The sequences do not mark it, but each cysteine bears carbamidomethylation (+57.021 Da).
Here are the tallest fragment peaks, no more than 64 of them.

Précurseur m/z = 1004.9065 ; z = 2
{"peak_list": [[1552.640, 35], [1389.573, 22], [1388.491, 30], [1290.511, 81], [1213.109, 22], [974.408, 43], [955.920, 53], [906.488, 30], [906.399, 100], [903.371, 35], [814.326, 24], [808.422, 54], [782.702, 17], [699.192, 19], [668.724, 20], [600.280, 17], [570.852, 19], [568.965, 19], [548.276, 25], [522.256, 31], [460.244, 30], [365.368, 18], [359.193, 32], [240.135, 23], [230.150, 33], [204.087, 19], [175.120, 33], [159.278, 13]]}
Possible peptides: unassigned
Neutral mass: 2007.798 Da

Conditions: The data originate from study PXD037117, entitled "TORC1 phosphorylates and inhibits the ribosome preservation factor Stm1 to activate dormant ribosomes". Organisms in this study: Saccharomyces cerevisiae and Homo sapiens. Sample details: extract: phosphopeptides (Fe(III)-IMAC enrichment). Spectra were acquired on Orbitrap Fusion Lumos.